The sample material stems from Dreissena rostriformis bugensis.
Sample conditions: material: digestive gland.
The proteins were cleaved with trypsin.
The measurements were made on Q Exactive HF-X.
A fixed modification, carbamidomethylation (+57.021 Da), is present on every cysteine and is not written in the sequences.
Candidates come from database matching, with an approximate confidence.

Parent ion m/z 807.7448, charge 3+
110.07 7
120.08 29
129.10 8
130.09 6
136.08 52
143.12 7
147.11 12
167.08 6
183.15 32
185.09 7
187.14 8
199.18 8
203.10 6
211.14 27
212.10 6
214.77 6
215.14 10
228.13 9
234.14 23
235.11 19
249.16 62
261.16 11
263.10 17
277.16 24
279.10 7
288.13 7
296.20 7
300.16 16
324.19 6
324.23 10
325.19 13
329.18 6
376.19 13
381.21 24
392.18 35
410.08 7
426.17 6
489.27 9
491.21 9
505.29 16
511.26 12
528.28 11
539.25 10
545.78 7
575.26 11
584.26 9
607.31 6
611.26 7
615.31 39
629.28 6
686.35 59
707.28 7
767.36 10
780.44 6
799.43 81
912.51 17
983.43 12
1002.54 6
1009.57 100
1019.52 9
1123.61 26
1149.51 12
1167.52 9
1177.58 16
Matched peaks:
* 1009.57 = y9
* 799.43 = y7
* 249.16 = a2
* 686.35 = y6
* 136.08 = Imm-Y
* 615.31 = y5
* 392.18 = b3
* 183.15 = int. PL-CO
* 120.08 = Imm-F
* 211.14 = int. PL
* 1123.61 = y10
* 277.16 = b2
* 381.21 = y3
* 234.14 = y2
* 235.11 = int. SF
* 263.10 = int. DF
* 912.51 = y8
* 505.29 = y9++
* 376.19 = int. DFL
* 325.19 = int. LNP
* 511.26 = y4-NH3
* 983.43 = b8
* 147.11 = y1
* 261.16 = int. FL
* 528.28 = y4
* 324.23 = int. PLL
* 539.25 = b4
* 215.14 = int. TL
* 767.36 = b6
* 1167.52 = b10-H2O
* 228.13 = int. LN
* 491.21 = int. DFLD
* 129.10 = y1-H2O
* 187.14 = int. TL-CO
* 279.10 = int. YD
* 185.09 = int. TT-H2O
* 212.10 = int. NP
* 329.18 = int. TLN
* 130.09 = y1-NH3
* 203.10 = int. TT
Candidate: LYDFLDSETTLNPLLASFFSK
P(correct): 0.99
Chemical formula: C114H169N23O35
Precursor mass error: -1.1 ppm
Intensity explained: 82%
Backbone bonds with an ion: 15 of 20
Protein match: Uncharacterized protein (DPMN_013025, A0A9D4N4K7)
Protein positions: 106-126
Neutral mass: 2420.213 Da
Residues whose order the peaks leave open: L1-Y2, L5-D6, S7-E8, T9-L11